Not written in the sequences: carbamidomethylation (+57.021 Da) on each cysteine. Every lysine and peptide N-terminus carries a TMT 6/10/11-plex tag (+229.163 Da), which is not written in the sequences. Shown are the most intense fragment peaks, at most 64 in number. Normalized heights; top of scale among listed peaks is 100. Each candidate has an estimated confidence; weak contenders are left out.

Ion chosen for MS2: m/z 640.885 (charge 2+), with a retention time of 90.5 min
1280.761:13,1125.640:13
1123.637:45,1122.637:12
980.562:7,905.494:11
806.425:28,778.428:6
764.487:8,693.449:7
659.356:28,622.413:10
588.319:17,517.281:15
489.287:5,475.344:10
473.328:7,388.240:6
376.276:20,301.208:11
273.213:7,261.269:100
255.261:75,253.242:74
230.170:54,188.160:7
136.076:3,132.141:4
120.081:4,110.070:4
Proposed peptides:
* ASEAAFVK (confidence 0.99)
Share of listed intensity explained: 44% | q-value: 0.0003 | Precursor neutral mass: 1279.755 Da | Order taken from the database: none
Fragment ions: {"y(1)": 376.276, "y(2)": 475.344, "y(3)": 622.413, "y(4)": 693.449, "y(5)": 764.487, "y(7)": 980.562, "b(1)": 301.208, "b(2)": 388.240, "b(3)": 517.281, "b(4)": 588.319, "b(5)": 659.356, "b(6)": 806.425, "b(7)": 905.494, "a(1)": 273.213, "a(3)": 489.287, "a(6)": 778.428, "p": 1280.761, "immonium F": 120.081, "whole tag": 230.170}

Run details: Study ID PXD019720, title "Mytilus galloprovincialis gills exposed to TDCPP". The analysed material came from Mytilus galloprovincialis. The sample: run type: fraction series; material: gills; mixed conditions: control, solvent control (acetone) and TDCPP 10 µg/L at 7 and 28 days; extract: high pH reversed-phase peptide fraction; fraction: fraction 4. Protease used: trypsin. Instrument | LTQ Orbitrap Elite.